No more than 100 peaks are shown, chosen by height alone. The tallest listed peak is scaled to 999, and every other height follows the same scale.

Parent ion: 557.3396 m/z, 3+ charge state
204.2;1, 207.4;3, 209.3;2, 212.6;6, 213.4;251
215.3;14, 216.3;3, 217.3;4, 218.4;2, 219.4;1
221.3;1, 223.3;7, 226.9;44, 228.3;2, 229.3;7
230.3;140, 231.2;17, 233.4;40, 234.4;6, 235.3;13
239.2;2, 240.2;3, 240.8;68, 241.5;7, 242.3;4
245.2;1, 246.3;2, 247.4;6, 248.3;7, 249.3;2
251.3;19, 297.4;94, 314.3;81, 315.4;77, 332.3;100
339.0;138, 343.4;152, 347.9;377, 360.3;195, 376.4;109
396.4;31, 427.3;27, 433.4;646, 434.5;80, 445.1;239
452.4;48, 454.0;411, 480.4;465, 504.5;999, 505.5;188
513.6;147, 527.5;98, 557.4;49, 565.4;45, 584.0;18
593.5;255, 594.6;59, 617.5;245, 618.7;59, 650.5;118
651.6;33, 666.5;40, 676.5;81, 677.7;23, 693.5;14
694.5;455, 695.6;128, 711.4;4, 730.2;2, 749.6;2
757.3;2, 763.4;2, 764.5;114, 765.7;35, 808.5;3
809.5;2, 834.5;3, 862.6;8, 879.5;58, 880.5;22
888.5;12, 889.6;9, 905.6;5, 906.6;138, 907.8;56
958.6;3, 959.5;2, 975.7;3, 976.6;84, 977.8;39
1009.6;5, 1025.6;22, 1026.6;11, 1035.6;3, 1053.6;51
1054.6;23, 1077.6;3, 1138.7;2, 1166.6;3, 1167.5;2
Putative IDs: {"(+229.16)-IHLTPDFLAGK(+229.16)": 0.99}
Modified residues: a TMT 6/10/11-plex tag on the N-terminus and a TMT 6/10/11-plex tag on K11 | Molecular formula: C73[13C]8H130N16[15N]2O19 | Theoretical neutral mass: 1668.9969 Da | Mass error: +0.1 ppm | Protein match: Calcium-activated chloride channel regulator 1 (Clca1, Q9D7Z6) | Observed mass: 1668.997 Da
Interpreted peaks:
b2 2+ 240.8
b3 2+ 297.4
b4-H2O 2+ 339.0
b1 343.4
b4 2+ 347.9
y1 376.4
b5 2+ 396.4
y2 433.4
y2 iso1 434.5
b6-H2O 2+ 445.1
a2 452.4
b6 2+ 454.0
b2 480.4
y3 504.5
y3 iso1 505.5
b7 2+ 527.5
a3 565.4
b3 593.5
b3 iso1 594.6
y4 617.5
b4-H2O 676.5
b4-H2O iso1 677.7
b4 694.5
b4 iso1 695.6
y5 764.5
y6 879.5
y6 iso1 880.5
b6 906.6
b6 iso1 907.8
y7 976.6
y7 iso1 977.8
b7 1053.6
b7 iso1 1054.6

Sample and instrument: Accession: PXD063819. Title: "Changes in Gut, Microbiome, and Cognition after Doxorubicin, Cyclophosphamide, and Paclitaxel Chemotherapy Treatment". Sample origin: Mus musculus. Protease: trypsin. The measurements were made on Orbitrap Eclipse. The fragment scans are low resolution (about ±0.5 m/z).